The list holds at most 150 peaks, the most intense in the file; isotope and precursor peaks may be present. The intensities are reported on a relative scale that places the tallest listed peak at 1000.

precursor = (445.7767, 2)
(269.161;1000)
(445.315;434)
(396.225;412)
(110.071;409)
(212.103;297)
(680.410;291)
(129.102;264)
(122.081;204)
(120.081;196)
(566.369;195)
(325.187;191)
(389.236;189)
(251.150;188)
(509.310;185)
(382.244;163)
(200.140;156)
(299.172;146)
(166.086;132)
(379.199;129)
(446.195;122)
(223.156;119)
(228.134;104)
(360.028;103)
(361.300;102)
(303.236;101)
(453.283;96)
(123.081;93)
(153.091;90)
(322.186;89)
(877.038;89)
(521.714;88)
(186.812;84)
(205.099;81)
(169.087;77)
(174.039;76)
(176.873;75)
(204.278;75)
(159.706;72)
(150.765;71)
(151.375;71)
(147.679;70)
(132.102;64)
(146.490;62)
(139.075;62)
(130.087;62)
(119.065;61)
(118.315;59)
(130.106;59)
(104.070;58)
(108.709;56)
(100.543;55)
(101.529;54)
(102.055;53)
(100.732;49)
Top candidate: IPNLAIHL
P(correct): 99%
Mods: none; Monoisotopic mass: 889.5385 Da; Error: +0.3 ppm; Bonds covered: 7 of 7; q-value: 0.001; Source protein: Aspartyl aminopeptidase (dnpp-1, Q19087); Measured neutral mass: 889.539 Da
Fragment annotation:
132.102 → y1 +L
269.161 → y2 +H
382.244 → y3 +I
453.283 → y4 +A
566.369 → y5 +L
680.410 → y6 +N
389.236 → y7++ +P
325.187 → b3 +IPN
509.310 → b5 +LA
251.150 → y2-H2O
299.172 → NLA internal
322.186 → AIH internal
396.225 → PNLA internal
110.071 → immonium H

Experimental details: The material is from Caenorhabditis elegans. Experimental condition: strain: syp-4::ha(ie29); gfp::cosa-1(meIs8); genotype: HA-tagged SYP-4, GFP-tagged COSA-1; material: meiotic nuclei from germline; time: young adult (48 hours after L1); medium: peptone-enriched nematode growth medium with E. coli OP50; treatment: bait: anti-HA antibody (SYP-4::HA); extract: anti-HA immunoprecipitation, in-gel digestion. Digestion protease: chymotrypsin.